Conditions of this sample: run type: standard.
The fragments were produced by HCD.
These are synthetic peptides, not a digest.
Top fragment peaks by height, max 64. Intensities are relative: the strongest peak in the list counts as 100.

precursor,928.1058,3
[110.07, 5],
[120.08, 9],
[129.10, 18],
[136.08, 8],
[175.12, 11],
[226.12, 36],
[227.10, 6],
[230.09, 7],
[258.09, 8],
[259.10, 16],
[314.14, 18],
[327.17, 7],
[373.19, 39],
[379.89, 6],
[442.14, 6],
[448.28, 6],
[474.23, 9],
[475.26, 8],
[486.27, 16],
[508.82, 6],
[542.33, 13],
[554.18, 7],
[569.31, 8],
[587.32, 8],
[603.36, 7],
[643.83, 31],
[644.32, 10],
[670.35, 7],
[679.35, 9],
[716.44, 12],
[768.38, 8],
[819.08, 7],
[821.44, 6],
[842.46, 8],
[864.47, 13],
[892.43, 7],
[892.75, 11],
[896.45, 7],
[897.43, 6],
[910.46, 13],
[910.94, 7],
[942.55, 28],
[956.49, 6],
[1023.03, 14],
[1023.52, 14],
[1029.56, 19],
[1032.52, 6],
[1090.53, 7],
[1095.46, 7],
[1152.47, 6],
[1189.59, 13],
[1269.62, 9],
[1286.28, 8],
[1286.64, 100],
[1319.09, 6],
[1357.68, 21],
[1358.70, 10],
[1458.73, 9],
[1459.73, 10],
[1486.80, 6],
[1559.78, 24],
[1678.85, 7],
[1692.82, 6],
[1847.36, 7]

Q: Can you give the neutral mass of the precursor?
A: 2781.296 Da [(m/z − 1.00728) × 3].

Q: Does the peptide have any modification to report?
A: Modified: yes (carbamidomethylation on C6 and carbamidomethylation on C16).

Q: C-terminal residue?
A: Arginine, written R.

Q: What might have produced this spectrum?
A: GSNMSC[+57.0215]TPQFITTAPC[+57.0215]SPEIKNVSR, probability 99%

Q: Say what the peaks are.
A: y11 at 1286.64; int. PQF at 373.19; int. PQ at 226.12; y11^2+ at 643.83; y8 at 942.55; y14 at 1559.78; y12 at 1357.68; y9 at 1029.56; int. PQFI at 486.27; b3 at 259.10; y18^2+ at 1023.03; y16^2+ at 910.46; y10 at 1189.59; y6 at 716.44; y1 at 175.12; y13 13C at 1459.73; y12^2+ at 679.35; y13 at 1458.73; int. TPQF at 474.23; y11-17 at 1269.62; imm F at 120.08; int. PQFIT at 587.32; int. PC[+57.0215] at 258.09; y4 at 475.26; y12-18^2+ at 670.35; y5 at 603.36; int. TPQ at 327.17; int. PC[+57.0215]-28 at 230.09; int. PE at 227.10